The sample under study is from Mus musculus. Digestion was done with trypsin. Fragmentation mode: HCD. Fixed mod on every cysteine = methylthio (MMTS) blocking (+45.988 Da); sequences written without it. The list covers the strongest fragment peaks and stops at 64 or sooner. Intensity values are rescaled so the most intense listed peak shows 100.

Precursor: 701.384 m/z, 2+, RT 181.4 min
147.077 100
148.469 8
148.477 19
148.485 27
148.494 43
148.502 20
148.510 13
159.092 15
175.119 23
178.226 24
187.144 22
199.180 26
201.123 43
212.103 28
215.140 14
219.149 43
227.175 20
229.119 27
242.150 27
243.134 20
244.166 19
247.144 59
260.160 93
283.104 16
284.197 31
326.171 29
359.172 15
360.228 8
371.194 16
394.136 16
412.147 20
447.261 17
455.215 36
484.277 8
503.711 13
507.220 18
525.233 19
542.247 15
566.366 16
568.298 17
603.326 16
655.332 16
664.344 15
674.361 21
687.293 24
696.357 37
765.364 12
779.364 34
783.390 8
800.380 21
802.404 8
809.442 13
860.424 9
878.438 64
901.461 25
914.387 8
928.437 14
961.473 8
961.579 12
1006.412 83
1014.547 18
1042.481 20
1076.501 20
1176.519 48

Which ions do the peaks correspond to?
ion	m/z
y1 +Q	147.077
y2 +L	260.160
b2 +VF	247.144
b3 +L	360.228
b4 +S	447.261
b8	901.461
b9 +L	1014.547
y2-H2O	242.150
y2-NH3	243.134
y3-NH3	371.194
y4-NH3	484.277
a2	219.149
PDL internal	326.171
PDLE internal	455.215
PDLEL internal	568.298
PDLELQ internal	696.357

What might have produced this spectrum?
VFLSPDLELQLQ, very strong